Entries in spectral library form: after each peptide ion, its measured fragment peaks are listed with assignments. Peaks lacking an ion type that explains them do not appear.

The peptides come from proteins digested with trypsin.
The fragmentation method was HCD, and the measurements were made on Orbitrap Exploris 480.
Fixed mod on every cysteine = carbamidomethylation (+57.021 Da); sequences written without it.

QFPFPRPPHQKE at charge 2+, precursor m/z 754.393
120.0806	19	imm(F)
217.1332	33	internal FP-CO
245.1282	14	internal FP
248.1391	100	a2+
258.1237	33	b2-H2O+
276.1340	30	b2+
276.1551	31	y2+
356.1593	11	b3-NH3+
373.1869	10	b3+
386.2006	11	y3-H2O+
387.1853	11	y3-NH3+
494.7692	24	y8++
608.3096	12	b10-NH3++
672.3540	14	b11-NH3++
690.3644	14	y11++
735.3770	30	y6+
745.3879	33	precursor-H2O++
745.8810	75	precursor-NH3++
756.3820	11	b6-NH3+
988.5305	84	y8+
1087.5468	18	b9-NH3+
1104.5748	16	b9+
1135.5980	17	y9+
1215.6154	17	b10-NH3+
Chance of being right: 99%

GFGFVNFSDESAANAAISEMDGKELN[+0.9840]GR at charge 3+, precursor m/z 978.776
120.0806	67	imm(F)
177.1019	48	a2+
205.0968	43	b2+
214.1185	11	internal VN
232.1402	100	y2+
262.1184	62	b3+
347.1672	41	y3+
361.1864	24	internal FVN
381.1918	63	a4+
409.1861	31	b4+
460.2507	18	y4+
480.2591	29	a5+
508.2556	12	b5+
589.2959	20	y5+
605.2703	24	b6-NH3+
752.3422	13	b7-NH3+
774.4089	43	y7+
838.8956	17	y16++
889.4335	19	y8+
917.9327	21	y18++
982.4504	17	y19++
1020.4742	19	y9+
1039.9661	17	y20++
1040.4633	27	y20++ 13C
1083.4827	65	y21++
1149.5172	14	y10+
1157.0168	23	y22++
1157.5177	36	y22++ 13C
1205.5269	15	y23-NH3++
1214.0363	38	y23++
1236.5502	81	y11+
1263.5784	20	y24++
1349.6334	33	y12+
1420.6681	32	y13+
1491.7048	23	y14+
1605.7538	20	y15+
Chance of being right: 99%

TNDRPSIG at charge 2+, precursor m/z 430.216
188.1029	7	a2+
189.1228	16	y2+
199.0713	6	b2-NH3+
216.0978	17	b2+
272.1356	7	internal DR
327.1529	16	b6-H2O++
327.6467	6	b6-NH3++
336.1591	10	b6++
373.2070	8	y4+
386.1786	6	internal NDR
470.1983	8	b4-NH3+
487.2242	18	b4+
529.3090	23	y5+
643.3152	28	a6+
644.3356	92	y6+
653.2998	44	b6-H2O+
654.2845	45	b6-NH3+
671.3104	100	b6+
741.3500	12	y7-NH3+
758.3784	66	y7+
Chance of being right: 99%

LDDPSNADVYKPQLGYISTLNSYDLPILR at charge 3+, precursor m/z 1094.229
136.0757	19	imm(Y)
175.1187	22	y1+
226.1188	16	internal PQ
292.1653	16	internal YK
299.1357	12	internal PSN
339.2020	16	internal PQL
344.1451	22	b3+
485.1993	17	internal PSNAD
498.3380	51	y4+
559.2864	14	internal PQLGY
611.4215	55	y5+
713.3106	24	b7+
726.4506	26	y6+
889.5147	33	y7+
927.4026	16	b9+
976.5459	40	y8+
1090.4686	11	b10+
1090.5894	100	y9+
1203.6698	34	y10+
1284.6783	13	y22++
1304.7147	23	y11+
1374.7291	15	y12-NH3+
1391.7546	74	y12+
1469.2635	10	y26++
1504.8406	14	y13+
Chance of being right: 99%

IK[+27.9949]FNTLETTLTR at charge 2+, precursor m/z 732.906
120.0806	21	imm(F)
175.1187	14	y1+
242.1859	4	a2+
270.1814	57	b2+
276.1697	10	y2+
417.2494	7	b3+
490.2972	7	y4+
591.3457	17	y5+
720.3880	24	y6+
833.4722	24	y7+
934.5201	24	y8+
1031.5442	9	y9-NH3+
1048.5643	36	y9+
1177.6158	7	y10-H2O+
1178.6110	14	y10-NH3+
1195.6307	100	y10+
1351.7142	9	y11+
Chance of being right: 85%